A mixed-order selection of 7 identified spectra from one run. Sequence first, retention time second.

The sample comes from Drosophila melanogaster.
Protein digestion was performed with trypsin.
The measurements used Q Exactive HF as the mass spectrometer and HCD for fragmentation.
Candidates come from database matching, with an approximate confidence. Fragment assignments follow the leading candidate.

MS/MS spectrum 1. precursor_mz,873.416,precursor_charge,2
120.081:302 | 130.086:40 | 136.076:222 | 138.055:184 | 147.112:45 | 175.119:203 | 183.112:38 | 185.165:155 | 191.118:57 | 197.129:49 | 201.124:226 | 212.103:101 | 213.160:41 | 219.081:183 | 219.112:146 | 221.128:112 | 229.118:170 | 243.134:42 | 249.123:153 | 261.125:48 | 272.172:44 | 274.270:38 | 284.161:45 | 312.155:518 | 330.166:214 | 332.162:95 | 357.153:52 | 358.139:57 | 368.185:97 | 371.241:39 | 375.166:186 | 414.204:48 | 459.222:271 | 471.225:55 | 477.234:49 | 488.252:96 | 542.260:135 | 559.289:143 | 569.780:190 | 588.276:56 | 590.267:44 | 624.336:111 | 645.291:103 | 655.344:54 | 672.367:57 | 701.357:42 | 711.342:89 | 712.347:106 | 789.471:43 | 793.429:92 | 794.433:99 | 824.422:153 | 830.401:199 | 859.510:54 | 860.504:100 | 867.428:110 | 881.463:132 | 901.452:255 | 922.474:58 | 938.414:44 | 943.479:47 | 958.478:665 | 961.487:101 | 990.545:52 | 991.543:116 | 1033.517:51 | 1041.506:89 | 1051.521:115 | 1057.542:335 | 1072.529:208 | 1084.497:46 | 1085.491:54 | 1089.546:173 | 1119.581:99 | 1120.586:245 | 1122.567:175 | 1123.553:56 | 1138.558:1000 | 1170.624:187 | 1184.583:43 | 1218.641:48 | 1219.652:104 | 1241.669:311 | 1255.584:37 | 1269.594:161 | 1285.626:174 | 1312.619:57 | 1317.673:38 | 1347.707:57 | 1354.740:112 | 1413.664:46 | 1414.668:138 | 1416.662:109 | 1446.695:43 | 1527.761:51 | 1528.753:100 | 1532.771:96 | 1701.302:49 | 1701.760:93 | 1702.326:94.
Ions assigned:
- 1138.56: y11+
- 312.16: b3-H2O+
- 120.08: F immonium
- 459.22: b4-H2O+
- 201.12: a2+
- 136.08: Y immonium
- 330.17: b3+
- 569.78: y11++
- 229.12: b2+
- 1269.59: y12+
- 881.46: y9+
- 624.34: y6+
- 1416.66: y13+
- 794.43: y8+
- 1041.51: y10+
- 477.23: b4+
- 147.11: y1+
- 590.27: b5-H2O+
- 130.09: y1-NH3+
Ranking:
1. DLTFMPC(+57.02)SGLSGYGLK - 99%
Recorded at 69.3 min

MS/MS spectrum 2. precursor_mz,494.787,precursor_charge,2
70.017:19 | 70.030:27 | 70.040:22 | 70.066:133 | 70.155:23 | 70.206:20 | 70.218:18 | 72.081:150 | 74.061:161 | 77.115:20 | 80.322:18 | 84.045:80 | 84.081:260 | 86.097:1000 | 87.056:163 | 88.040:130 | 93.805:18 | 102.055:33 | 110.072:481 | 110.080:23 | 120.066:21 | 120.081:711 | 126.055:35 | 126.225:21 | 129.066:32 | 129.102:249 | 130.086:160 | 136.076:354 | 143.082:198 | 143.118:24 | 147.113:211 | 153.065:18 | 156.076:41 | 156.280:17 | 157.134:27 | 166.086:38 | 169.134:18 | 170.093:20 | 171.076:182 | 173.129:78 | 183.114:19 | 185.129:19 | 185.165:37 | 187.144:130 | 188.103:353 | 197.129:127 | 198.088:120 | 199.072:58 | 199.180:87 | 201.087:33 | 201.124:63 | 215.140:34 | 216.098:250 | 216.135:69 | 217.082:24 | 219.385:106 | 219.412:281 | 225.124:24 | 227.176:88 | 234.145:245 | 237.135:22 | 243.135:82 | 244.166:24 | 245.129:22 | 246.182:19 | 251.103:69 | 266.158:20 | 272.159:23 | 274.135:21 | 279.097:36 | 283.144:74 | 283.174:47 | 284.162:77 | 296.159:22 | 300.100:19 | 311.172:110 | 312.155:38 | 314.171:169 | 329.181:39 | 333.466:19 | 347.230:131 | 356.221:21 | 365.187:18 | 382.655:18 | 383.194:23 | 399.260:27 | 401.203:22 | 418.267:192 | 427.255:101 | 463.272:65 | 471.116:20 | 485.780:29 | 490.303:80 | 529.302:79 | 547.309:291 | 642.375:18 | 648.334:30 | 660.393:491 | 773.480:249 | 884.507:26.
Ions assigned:
- 86.10: L/I immonium
- 660.39: y6+
- 188.10: a2+
- 547.31: y5+
- 84.08: K-NH3 immonium
- 216.10: b2+
- 773.48: y7+
- 129.10: y1-H2O+
- 234.15: y2+
- 147.11: y1+
- 418.27: y4+
- 314.17: internal-IEA
- 87.06: a1+
- 74.06: T immonium
- 130.09: y1-NH3+
- 347.23: y3+
- 187.14: internal-TL-CO
- 197.13: internal-TL-H2O
- 198.09: b2-H2O+
- 311.17: b3-H2O+
- 427.26: internal-LIEA
- 227.18: internal-LI
- 199.18: internal-LI-CO
- 243.14: internal-IE
- 84.05: E-H2O immonium
- 529.30: y5-H2O+
- 216.14: y2-H2O+
- 201.12: y4-NH3++
- 199.07: b2-NH3+
- 329.18: b3+
- 312.16: b3-NH3+
- 215.14: internal-TL
- 201.09: internal-EA
- 102.06: E immonium
- 485.78: p-H2O++
- 157.13: internal-AL-CO
- 225.12: internal-IE-H2O
- 272.16: internal-ALS
- 401.20: internal-EALS
- 296.16: internal-IEA-H2O
- 356.22: internal-LIE
- 185.13: internal-AL
Ranking:
1. NTLIEALSK - 99%
Recorded at 53.4 min

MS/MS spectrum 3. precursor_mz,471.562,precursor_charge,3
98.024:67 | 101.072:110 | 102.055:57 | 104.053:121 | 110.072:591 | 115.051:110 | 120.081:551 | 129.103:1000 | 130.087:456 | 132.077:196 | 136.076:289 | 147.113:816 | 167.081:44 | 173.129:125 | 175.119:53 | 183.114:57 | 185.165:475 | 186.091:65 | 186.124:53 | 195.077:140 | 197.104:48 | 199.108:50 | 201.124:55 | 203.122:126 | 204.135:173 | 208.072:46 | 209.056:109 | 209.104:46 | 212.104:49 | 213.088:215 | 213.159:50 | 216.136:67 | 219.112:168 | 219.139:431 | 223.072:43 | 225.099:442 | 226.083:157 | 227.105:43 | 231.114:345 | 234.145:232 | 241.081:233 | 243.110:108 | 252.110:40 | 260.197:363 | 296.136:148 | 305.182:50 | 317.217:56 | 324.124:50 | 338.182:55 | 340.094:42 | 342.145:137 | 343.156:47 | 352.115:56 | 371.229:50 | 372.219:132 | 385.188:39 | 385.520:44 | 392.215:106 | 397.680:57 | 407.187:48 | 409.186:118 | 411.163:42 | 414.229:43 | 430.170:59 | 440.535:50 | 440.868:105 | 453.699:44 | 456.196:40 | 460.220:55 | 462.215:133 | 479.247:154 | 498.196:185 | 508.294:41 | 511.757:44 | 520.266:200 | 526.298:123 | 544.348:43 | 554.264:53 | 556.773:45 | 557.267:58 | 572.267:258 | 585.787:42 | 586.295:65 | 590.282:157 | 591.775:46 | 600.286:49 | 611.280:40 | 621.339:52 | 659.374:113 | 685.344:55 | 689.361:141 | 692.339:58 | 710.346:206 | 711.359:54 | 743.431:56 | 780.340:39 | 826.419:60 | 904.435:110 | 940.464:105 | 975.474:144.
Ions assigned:
- 129.10: y1-H2O+
- 147.11: y1+
- 110.07: H immonium
- 130.09: y1-NH3+
- 225.10: b2-H2O+
- 260.20: y2+
- 136.08: Y immonium
- 520.27: y8++
- 226.08: b2-NH3+
- 689.36: y5+
- 526.30: y4+
- 104.05: M immonium
- 101.07: Q immonium
- 243.11: b2+
- 940.46: y7+
- 826.42: y6+
- 430.17: internal-YHE
- 102.06: E immonium
- 371.23: y3-H2O+
- 511.76: y8-NH3++
- 585.79: y9++
- 456.20: b4-NH3+
Ranking:
1. NQMVNHYHEIK - 99%
Recorded at 31.7 min

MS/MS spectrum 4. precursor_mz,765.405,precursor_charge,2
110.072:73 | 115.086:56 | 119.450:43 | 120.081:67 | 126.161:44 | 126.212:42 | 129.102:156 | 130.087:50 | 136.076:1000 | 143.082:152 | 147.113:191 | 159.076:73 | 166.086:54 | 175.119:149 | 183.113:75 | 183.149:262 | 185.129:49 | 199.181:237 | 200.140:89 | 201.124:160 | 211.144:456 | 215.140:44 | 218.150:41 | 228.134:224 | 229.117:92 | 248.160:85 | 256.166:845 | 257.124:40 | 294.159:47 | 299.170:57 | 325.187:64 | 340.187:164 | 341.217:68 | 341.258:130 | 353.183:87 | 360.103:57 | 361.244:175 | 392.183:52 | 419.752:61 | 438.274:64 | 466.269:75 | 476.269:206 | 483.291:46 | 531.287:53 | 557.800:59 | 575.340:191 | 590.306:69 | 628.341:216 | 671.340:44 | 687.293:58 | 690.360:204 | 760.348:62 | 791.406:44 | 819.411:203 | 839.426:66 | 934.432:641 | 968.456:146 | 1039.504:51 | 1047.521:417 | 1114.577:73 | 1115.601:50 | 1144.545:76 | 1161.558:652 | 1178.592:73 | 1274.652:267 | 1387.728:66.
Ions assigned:
- 256.17: b3+
- 1161.56: y10+
- 934.43: y8+
- 1047.52: y9+
- 1274.65: y11+
- 228.13: internal-LN
- 476.27: y4+
- 690.36: y6+
- 819.41: y7+
- 575.34: y5+
- 147.11: y1+
- 361.24: y3+
- 201.12: internal-LD-CO
- 129.10: y1-H2O+
- 143.08: b2+
- 229.12: internal-LD
- 200.14: internal-LN-CO
- 248.16: y2+
- 1144.55: y10-NH3+
- 466.27: b5-NH3+
- 341.22: internal-LLN
- 1387.73: y12+
- 360.10: internal-DED
- 115.09: a2+
- 130.09: y1-NH3+
- 185.13: internal-AL
- 483.29: b5+
- 215.14: internal-LT
Ranking:
1. AALLNLDEDVDLTK - 99%
Recorded at 63.8 min

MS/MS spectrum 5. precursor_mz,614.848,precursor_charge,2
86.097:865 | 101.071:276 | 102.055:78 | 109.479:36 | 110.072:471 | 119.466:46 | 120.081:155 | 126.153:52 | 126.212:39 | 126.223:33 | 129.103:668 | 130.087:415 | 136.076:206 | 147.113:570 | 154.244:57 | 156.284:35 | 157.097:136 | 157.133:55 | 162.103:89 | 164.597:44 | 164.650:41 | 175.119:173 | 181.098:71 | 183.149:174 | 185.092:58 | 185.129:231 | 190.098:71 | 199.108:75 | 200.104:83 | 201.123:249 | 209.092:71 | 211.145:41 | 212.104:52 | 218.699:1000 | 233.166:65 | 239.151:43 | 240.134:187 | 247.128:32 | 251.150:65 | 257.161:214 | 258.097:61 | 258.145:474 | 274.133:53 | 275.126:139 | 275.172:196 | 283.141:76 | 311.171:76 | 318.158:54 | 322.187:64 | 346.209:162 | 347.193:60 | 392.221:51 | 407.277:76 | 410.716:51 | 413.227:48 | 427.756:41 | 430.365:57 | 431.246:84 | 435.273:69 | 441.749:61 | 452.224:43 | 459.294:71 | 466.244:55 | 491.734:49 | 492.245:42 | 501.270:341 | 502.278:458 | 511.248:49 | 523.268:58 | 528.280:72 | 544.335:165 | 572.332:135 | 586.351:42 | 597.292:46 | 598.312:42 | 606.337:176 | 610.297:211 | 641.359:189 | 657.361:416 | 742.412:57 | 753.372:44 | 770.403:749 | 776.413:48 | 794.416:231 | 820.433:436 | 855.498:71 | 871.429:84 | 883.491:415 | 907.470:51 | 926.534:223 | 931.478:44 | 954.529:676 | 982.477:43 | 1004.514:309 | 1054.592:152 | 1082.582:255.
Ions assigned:
- 86.10: L/I immonium
- 770.40: b6+
- 954.53: b8+
- 129.10: y1-H2O+
- 147.11: y1+
- 258.15: y2-NH3+
- 130.09: y1-NH3+
- 883.49: b7+
- 101.07: Q immonium
- 1082.58: b9+
- 926.53: a8+
- 257.16: y2-H2O+
- 275.17: y2+
- 641.36: b5+
- 606.34: p-NH3++
- 346.21: y3+
- 1054.59: a9+
- 102.06: E immonium
- 528.28: b4+
- 459.29: y4+
- 855.50: a7+
- 742.41: a6+
- 511.25: b4-NH3+
- 753.37: b6-NH3+
Ranking:
1. REELIELAQK - 99%
Recorded at 45.2 min

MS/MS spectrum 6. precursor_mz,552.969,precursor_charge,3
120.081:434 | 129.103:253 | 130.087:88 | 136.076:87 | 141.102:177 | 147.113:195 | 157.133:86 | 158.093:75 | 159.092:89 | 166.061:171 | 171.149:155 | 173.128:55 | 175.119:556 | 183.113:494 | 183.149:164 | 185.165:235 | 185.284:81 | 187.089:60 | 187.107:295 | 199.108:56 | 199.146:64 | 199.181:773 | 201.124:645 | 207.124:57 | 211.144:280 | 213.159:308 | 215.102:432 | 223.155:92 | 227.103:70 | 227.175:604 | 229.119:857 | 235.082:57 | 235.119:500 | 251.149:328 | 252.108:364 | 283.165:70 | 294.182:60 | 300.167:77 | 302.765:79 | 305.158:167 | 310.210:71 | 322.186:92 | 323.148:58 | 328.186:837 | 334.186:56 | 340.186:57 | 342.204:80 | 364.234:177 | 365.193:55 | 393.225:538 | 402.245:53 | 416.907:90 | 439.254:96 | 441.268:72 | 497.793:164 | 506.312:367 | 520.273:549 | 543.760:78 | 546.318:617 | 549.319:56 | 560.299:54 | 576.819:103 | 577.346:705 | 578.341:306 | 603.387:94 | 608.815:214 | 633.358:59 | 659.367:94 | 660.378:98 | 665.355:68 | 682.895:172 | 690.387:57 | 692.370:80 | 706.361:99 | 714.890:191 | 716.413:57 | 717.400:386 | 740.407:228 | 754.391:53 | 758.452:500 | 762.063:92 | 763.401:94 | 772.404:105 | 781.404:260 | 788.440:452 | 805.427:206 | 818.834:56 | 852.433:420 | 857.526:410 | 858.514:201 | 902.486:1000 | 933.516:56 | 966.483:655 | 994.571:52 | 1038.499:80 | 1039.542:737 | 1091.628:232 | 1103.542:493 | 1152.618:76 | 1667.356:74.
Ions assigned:
- 902.49: y9-CH4SO+
- 229.12: b2+
- 328.19: b3+
- 1039.54: y10-CH4SO+
- 577.35: y5+
- 966.48: y9+
- 201.12: a2+
- 175.12: y1+
- 393.23: y3+
- 1103.54: y10+
- 788.44: b7-NH3+
- 120.08: F immonium
- 852.43: y8+
- 717.40: y7-CH4SO+
- 506.31: y4+
- 781.40: y7+
- 740.41: y14-CH4SO++
- 608.82: y11++
- 714.89: y13++
- 364.23: internal-LIH
- 682.90: y13-CH4SO++
- 305.16: y2-NH3+
- 772.40: y14++
- 576.82: y11-CH4SO++
- 763.40: y14-H2O++
- 322.19: y2+
- 543.76: y10-NH3++
- 158.09: y1-NH3+
- 441.27: b4+
- 665.36: y12++
- 633.36: y12-CH4SO++
- 323.15: internal-HNA
- 933.52: b9+
- 365.19: internal-IHN
Ranking:
1. IDVLIHNAGM(+15.99)ALAFR - 99%
Recorded at 60.3 min

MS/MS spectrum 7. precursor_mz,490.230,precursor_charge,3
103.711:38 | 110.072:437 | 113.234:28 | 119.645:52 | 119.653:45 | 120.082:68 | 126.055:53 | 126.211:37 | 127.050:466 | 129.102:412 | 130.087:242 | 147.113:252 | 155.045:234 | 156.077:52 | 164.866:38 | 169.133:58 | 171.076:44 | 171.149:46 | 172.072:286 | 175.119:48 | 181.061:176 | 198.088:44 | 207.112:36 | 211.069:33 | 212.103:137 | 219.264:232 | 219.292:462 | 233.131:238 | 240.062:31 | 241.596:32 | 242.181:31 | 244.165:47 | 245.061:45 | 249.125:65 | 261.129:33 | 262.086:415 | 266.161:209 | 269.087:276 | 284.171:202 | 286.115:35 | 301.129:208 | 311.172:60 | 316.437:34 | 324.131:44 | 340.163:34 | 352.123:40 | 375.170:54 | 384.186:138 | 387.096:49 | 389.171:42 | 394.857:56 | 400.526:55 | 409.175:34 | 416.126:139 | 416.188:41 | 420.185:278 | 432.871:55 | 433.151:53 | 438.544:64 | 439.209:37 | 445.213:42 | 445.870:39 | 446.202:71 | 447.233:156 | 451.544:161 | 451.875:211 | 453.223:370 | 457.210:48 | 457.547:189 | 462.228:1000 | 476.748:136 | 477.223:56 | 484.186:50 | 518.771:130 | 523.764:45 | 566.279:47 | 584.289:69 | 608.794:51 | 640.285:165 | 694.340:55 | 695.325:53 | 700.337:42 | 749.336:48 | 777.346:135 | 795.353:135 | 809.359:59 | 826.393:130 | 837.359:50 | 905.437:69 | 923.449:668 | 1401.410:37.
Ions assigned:
- 462.23: y7++
- 923.45: y7+
- 110.07: H immonium
- 129.10: y1-H2O+
- 172.07: b2+
- 269.09: b3-NH3+
- 147.11: y1+
- 130.09: y1-NH3+
- 155.05: b2-NH3+
- 266.16: y2-H2O+
- 284.17: y2+
- 640.29: internal-PNQHY
- 447.23: y3+
- 416.13: b4-NH3+
- 777.35: internal-PNQHYH
- 518.77: y8++
- 826.39: y6+
- 584.29: y4+
- 809.36: y6-NH3+
- 477.22: internal-PNQH
- 375.17: internal-NM(+15.99)I
- 433.15: b4+
- 695.33: y5-NH3+
- 286.12: b3+
- 340.16: internal-PNQ
Ranking:
1. GNNM(+15.99)IPNQHYHK - 99%
Recorded at 24.8 min